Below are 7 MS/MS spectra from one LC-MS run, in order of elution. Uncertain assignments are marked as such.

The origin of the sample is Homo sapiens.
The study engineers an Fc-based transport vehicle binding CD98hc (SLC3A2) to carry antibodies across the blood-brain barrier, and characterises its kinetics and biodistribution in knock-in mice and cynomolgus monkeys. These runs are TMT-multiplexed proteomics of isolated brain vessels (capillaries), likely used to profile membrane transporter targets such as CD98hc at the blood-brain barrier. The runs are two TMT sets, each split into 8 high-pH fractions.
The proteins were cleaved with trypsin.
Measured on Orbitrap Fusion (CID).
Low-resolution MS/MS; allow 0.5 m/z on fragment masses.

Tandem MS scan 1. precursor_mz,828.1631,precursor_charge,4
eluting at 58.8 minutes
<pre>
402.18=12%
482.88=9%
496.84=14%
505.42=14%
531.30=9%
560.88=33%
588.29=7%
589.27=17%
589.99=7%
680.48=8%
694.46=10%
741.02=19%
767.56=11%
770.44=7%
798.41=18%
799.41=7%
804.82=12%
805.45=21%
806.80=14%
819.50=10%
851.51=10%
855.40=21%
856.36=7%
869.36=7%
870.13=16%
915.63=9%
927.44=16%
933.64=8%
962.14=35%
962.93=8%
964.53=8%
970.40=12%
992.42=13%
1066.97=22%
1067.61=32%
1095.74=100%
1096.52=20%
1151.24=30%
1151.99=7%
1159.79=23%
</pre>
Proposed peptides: no reliable match
Observed mass: 3308.623 Da

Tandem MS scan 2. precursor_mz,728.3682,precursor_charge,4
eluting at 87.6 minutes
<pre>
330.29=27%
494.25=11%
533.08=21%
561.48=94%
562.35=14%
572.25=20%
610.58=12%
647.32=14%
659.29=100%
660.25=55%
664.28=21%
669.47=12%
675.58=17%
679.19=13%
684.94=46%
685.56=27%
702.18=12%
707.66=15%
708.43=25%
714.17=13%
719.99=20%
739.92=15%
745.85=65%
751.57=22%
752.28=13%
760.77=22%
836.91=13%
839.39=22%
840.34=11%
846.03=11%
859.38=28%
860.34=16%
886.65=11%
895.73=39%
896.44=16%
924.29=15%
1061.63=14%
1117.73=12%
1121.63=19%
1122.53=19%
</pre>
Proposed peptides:
1. [TMT6plex]-GDIGPP[Oxidation]GPQGPP[Oxidation]GPQGPNGLSIP[Oxidation]GEQGR | 30%
2. something unlisted | 70%
Observed mass: 2909.444 Da
Fragment ions:
y6++	330.29
b10++	561.48
b4	572.25
y6	659.29
y6 isotope	660.25
b5	669.47
b7	839.39
b7 isotope	840.34
y8	859.38
y8 isotope	860.34
y18++	895.73
y19++	924.29
b22-H2O++	1117.73
y23++ or b10	1121.63

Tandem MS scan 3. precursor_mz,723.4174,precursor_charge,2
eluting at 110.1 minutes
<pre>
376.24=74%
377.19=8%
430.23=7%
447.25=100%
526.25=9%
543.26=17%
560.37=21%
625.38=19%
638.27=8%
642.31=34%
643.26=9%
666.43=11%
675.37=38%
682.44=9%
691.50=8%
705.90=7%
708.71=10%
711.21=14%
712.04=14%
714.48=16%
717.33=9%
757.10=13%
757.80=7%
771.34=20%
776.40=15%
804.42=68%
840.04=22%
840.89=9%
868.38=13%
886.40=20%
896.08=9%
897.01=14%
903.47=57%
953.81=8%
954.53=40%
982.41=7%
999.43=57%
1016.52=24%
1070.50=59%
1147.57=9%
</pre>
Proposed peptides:
1. LGQMLVEDIAK[TMT6plex] | 99%
Theoretical neutral mass: 1444.8162 Da
Bonds covered: 9 of 10
Protein: Glutathione hydrolase 5 proenzyme (GGT5, P36269)
Observed mass: 1444.820 Da
Fragment ions:
y1	376.24
y1 isotope	377.19
y2	447.25
b5-NH3	526.25
b5	543.26
y3	560.37
b6-NH3	625.38
y9++	638.27
b6	642.31
b6 isotope	643.26
y4	675.37
precursor-H2O++	714.48
b7	771.34
y5	804.42
b8-H2O	868.38
b8	886.40
y6	903.47
b9-NH3	982.41
b9	999.43
y7	1016.52
b10	1070.50
y8	1147.57

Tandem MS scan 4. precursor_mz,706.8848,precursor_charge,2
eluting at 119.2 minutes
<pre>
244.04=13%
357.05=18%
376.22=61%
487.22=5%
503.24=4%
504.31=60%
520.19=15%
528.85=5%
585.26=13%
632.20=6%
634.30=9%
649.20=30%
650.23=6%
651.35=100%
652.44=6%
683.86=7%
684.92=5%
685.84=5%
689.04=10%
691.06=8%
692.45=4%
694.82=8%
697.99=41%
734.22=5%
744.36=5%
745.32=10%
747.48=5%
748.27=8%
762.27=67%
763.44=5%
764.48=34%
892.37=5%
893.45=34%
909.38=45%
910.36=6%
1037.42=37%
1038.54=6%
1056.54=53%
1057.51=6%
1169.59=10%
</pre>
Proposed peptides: unknown
Observed mass: 1411.755 Da

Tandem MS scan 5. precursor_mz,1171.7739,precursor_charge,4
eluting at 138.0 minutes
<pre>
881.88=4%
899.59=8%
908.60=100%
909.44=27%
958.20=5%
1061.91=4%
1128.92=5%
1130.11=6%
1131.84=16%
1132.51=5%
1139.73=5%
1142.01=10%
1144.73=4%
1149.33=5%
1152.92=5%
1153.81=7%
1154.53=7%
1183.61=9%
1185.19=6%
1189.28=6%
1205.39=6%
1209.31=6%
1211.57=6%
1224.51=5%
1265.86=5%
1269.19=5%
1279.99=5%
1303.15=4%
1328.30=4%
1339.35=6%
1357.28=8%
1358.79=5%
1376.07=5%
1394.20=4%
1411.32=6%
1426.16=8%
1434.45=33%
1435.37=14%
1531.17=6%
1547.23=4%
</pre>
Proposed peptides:
1. [TMT6plex]-QC[Carbamidomethyl]AC[Carbamidomethyl]AEDQVLDADGVTC[Carbamidomethyl]LANPSYVPPPQC[Carbamidomethyl]QPGEFAC[Carbamidomethyl]ANSR picked at isotope +2 | 45%
2. [TMT6plex]-QC[Carbamidomethyl]AC[Carbamidomethyl]AEDQVLDADGVTC[Carbamidomethyl]LAN[Deamidated]PSYVPPPQC[Carbamidomethyl]QPGEFAC[Carbamidomethyl]ANSR picked at isotope +1 | 5%
3. [TMT6plex]-QC[Carbamidomethyl]AC[Carbamidomethyl]AEDQVLDADGVTC[Carbamidomethyl]LANPSYVPPPQC[Carbamidomethyl]QPGEFAC[Carbamidomethyl]AN[Deamidated]SR picked at isotope +1 | 5%
4. something unlisted | 45%
Observed mass: 4683.066 Da (M+2 peak)
Fragment ions under the best match:
y16++	908.60
y20++	1131.84
b22++	1303.15
y25++	1411.32
b24++	1434.45
b26++	1531.17

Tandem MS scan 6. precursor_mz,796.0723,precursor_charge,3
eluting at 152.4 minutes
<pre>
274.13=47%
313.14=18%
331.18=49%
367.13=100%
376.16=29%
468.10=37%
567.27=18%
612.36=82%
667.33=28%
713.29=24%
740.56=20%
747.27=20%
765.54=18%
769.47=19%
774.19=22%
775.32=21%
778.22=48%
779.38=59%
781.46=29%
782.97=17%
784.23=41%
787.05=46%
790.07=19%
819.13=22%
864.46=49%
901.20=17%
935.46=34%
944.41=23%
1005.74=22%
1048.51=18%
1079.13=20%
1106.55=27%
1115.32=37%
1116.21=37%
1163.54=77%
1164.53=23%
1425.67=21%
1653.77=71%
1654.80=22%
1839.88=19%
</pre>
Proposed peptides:
1. [TMT6plex]-SYSPTVALDYVLDADTDRR | 99%
Theoretical neutral mass: 2385.2015 Da
Bonds covered: 11 of 18
Protein: Integrin alpha-7 (ITGA7, Q13683)
Observed mass: 2385.195 Da
Fragment ions:
y4++	274.13
y2-H2O	313.14
y2	331.18
y6++	367.13
b3	567.27
y10++	612.36
b11++	713.29
b5-H2O	747.27
b5	765.54
precursor-H2O+++	790.07
b6	864.46
b7	935.46
y8-NH3	944.41
b8	1048.51
b18++	1106.55
b9	1163.54
b9 isotope	1164.53
b11	1425.67
b13	1653.77
b13 isotope	1654.80
b15	1839.88

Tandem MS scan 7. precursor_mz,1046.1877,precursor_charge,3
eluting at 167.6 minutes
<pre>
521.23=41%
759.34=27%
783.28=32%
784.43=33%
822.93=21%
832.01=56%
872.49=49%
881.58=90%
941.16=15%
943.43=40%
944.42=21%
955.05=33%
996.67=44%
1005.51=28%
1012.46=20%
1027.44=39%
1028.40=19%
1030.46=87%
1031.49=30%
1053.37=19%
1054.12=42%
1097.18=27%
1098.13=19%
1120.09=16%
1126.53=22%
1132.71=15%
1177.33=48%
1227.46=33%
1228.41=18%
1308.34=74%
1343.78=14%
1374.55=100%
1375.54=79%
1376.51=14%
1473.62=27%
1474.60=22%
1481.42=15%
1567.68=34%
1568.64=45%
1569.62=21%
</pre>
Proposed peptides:
1. [TMT6plex]-SELEAIASPPAETHVFTVEDFDAFQR picked at isotope +1 | 90%
Theoretical neutral mass: 3134.5399 Da
Bonds covered: 13 of 25
Protein: Collagen alpha-1(XII) chain (COL12A1, Q99715)
Observed mass: 3135.541 Da (M+1 peak)
Fragment ions:
y4	521.23
b5	759.34
y6	783.28
b14-H2O++	822.93
b14++	832.01
b6	872.49
b15++	881.58
b7	943.43
b7 isotope	944.42
b16++	955.05
b17++	1005.51
b8-H2O	1012.46
y8	1027.44
y8 isotope	1028.40
b8	1030.46
b8 isotope	1031.49
y18++	1053.37
y19++	1097.18
y9	1126.53
y20++	1132.71
b20++	1177.33
y10	1227.46
y10 isotope	1228.41
b22++	1308.34
b23++	1343.78
y11	1374.55
y11 isotope	1375.54
y12	1473.62
y12 isotope	1474.60
b25++	1481.42